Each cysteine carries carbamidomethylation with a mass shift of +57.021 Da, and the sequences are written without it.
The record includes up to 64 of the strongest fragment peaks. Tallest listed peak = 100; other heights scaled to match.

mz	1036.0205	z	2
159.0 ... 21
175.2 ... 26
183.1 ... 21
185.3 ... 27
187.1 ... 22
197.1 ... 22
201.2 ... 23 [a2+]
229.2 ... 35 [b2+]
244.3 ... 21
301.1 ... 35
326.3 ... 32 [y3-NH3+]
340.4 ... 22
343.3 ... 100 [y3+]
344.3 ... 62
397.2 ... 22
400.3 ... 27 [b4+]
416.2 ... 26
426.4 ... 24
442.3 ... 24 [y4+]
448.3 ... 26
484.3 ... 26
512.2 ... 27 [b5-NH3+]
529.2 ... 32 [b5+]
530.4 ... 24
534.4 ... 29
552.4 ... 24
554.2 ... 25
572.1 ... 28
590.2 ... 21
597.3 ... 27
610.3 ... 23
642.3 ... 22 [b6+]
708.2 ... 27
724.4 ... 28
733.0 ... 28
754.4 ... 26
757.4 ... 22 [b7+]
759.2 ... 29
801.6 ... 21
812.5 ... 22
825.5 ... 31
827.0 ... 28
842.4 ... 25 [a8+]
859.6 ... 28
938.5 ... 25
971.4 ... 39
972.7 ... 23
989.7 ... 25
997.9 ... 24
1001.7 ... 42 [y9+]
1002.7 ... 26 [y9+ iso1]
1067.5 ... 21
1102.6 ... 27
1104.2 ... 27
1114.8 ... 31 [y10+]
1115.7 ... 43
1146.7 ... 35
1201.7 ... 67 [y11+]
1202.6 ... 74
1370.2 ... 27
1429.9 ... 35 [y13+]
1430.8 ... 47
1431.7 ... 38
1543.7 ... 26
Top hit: LDGNELDLSLSDLN[Deamidated]EVPVK [0.75]
Precursor neutral mass: 2070.026 Da

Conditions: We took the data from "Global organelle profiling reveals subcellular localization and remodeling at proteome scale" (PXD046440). The study's record names Homo sapiens and Human coronavirus OC43. Digestion of the proteins employed trypsin. Tandem mass spectra were obtained on Orbitrap Fusion Lumos by means of HCD fragmentation. The fragment scans are low resolution (about ±0.5 m/z).